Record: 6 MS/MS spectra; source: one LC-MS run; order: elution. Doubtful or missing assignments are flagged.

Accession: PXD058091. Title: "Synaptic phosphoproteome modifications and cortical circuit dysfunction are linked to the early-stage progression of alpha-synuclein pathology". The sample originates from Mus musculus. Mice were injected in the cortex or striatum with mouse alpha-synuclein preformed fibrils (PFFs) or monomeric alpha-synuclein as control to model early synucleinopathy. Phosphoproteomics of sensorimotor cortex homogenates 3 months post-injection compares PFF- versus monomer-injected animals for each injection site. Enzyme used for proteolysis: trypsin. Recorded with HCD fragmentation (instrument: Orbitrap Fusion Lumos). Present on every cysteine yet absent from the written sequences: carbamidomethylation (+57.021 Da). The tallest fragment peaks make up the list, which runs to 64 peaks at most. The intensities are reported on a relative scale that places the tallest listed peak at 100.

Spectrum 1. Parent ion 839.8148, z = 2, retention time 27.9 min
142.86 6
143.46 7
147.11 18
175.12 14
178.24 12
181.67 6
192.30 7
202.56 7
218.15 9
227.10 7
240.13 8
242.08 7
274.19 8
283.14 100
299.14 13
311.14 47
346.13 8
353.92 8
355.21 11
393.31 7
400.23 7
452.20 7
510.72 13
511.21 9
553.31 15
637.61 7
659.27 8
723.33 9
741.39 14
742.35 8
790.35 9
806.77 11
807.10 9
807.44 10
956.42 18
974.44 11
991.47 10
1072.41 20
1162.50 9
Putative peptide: FYYSS[Phospho]GSSS[Phospho]PTHAK
How sure: very low
Close rivals: FYYSSGS[Phospho]SS[Phospho]PTHAK - very low; FYYSSGSS[Phospho]S[Phospho]PTHAK - very low; FYYS[Phospho]SGSSS[Phospho]PTHAK - very low
Same sequence; the site is what is uncertain.
Peak identities under the best match:
147.11  y1
218.15  y2
355.21  y3
553.31  y5
311.14  b2
283.14  a2

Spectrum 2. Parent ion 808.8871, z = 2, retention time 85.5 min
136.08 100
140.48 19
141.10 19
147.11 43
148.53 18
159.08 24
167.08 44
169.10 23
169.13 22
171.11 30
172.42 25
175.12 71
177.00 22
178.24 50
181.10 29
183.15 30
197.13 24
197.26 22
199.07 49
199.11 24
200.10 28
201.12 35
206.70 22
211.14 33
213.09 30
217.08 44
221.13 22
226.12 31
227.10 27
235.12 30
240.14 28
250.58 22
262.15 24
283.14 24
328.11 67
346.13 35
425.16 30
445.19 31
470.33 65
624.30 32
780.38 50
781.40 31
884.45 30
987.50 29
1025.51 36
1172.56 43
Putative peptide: DTEVFICTT[Phospho]PLLK
How sure: low
Close rivals: DTEVFICT[Phospho]TPLLK - low
Same sequence; the site is what is uncertain.
Species: Mus musculus
Peak identities under the best match:
147.11  y1
470.33  y4
1025.51  y8
1172.56  y9
217.08  b2
346.13  b3
445.19  b4
199.07  b2-H2O
328.11  b3-H2O

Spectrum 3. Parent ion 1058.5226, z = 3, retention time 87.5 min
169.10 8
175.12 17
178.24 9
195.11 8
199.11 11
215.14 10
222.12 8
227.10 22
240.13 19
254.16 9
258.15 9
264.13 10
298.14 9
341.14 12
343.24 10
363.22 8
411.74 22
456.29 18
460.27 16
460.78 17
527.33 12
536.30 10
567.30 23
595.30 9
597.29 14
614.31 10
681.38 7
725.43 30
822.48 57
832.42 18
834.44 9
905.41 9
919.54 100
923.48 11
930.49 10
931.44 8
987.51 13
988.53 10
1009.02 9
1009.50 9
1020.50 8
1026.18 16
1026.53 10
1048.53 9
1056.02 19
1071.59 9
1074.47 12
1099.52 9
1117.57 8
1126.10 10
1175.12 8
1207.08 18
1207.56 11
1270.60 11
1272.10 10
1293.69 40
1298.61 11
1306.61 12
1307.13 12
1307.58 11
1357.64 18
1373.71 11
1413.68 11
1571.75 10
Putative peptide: LSGINEIPRPFS[Phospho]PPVTSNTS[Phospho]PPPTAPLAR
How sure: very low
Close rivals: LSGINEIPRPFS[Phospho]PPVTS[Phospho]NTSPPPTAPLAR - very low; LSGINEIPRPFS[Phospho]PPVT[Phospho]SNTSPPPTAPLAR - very low; LSGINEIPRPFSPPVTS[Phospho]NTS[Phospho]PPPTAPLAR - very low
Same sequence; the site is what is uncertain.
Peak identities under the best match:
175.12  y1
456.29  y4
527.33  y5
725.43  y7
363.22  y7 2+
822.48  y8
411.74  y8 2+
919.54  y9
460.27  y9 2+
258.15  b3
614.31  b6
1571.75  y15-NH3
1048.53  y20-H3PO4 2+
1272.10  y23-NH3 2+
240.13  b3-H2O
597.29  b6-NH3
1293.69  b12-H3PO4
169.10  int AP
195.11  int PP
199.11  int PT
254.16  int PR
460.78  y9 2+ M+1

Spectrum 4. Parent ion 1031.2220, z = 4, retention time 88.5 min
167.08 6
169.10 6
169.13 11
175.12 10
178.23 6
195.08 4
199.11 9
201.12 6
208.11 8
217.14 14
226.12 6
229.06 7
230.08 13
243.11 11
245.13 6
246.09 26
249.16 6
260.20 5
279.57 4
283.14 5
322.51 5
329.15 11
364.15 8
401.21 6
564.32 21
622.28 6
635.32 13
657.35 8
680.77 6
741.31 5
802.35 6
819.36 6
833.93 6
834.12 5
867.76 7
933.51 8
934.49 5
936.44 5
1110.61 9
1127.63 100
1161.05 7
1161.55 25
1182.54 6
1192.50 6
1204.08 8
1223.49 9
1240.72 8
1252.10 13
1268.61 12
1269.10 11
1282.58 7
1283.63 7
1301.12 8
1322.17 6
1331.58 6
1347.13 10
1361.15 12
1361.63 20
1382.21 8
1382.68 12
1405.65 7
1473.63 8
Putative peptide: IMNQASEFYLASS[Phospho]PPSGSFMDDSAMHIPPGLKPHPER
How sure: low
Close rivals: IMNQASEFYLAS[Phospho]SPPSGSFMDDSAMHIPPGLKPHPER - very low; IMNQAS[Phospho]EFYLASSPPSGSFMDDSAMHIPPGLKPHPER - very low; IMNQASEFY[Phospho]LASSPPSGSFMDDSAMHIPPGLKPHPER - very low
Same sequence; the site is what is uncertain.
Species: Mus musculus
Peak identities under the best match:
175.12  y1
401.21  y3
635.32  y5
933.51  y8
1127.63  y10
564.32  y10 2+
1240.72  y11
833.93  y15 2+
1252.10  y23 2+
245.13  b2
1268.61  b11
1110.61  y10-NH3
217.14  a2
329.15  int PSGS
364.15  int SEF

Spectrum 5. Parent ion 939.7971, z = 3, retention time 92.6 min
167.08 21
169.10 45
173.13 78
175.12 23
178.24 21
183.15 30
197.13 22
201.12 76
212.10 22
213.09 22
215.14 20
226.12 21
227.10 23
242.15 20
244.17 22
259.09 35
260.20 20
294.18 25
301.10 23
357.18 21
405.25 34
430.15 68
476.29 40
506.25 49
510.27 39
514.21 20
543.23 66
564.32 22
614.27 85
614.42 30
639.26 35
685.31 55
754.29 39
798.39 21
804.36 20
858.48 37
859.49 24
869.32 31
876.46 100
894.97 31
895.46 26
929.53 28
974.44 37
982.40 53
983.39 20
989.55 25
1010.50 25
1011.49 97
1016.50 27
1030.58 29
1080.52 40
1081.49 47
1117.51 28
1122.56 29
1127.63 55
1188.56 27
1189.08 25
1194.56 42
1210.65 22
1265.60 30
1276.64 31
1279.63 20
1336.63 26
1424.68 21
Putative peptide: APPPLPPVYSMETET[Phospho]PTAEDIQLLK
How sure: moderate
Close rivals: APPPLPPVY[Phospho]SMETETPTAEDIQLLK - very low; APPPLPPVYSMET[Phospho]ETPTAEDIQLLK - very low
Same sequence; the site is what is uncertain.
Species: Mus musculus
Peak identities under the best match:
260.20  y2
614.42  y5
929.53  y8
1030.58  y9
1127.63  y10
564.32  y10 2+
169.10  b2
476.29  b5
1279.63  b12
1122.56  y20-H3PO4 2+

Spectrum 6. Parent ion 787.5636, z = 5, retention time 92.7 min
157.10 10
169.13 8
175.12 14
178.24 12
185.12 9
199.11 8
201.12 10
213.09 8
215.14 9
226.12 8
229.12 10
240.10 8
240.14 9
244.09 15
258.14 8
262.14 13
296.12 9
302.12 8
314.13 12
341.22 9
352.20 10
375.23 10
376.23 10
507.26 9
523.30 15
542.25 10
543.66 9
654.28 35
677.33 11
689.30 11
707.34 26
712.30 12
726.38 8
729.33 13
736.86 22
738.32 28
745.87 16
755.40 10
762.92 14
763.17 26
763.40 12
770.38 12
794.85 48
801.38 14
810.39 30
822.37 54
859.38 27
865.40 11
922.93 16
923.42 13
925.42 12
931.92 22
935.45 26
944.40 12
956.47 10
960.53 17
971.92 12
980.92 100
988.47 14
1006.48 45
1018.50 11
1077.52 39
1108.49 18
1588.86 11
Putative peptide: AEHICTYSLS[Phospho]PSELPVASVEKDSPES[Phospho]PFEVIIDK
How sure: very low
Close rivals: AEHICTYSLSPSELPVASVEKDS[Phospho]PES[Phospho]PFEVIIDK - very low; AEHICTYS[Phospho]LSPSELPVASVEKDSPES[Phospho]PFEVIIDK - very low; AEHICTYSLS[Phospho]PSELPVASVEKDS[Phospho]PESPFEVIIDK - very low
Same sequence; the site is what is uncertain.
Peak identities under the best match:
262.14  y2
375.23  y3
960.53  y8
677.33  y11 2+
1108.49  y29 3+
226.12  b4 2+
712.30  b6
944.40  b8-H2O
729.33  b13-H3PO4 2+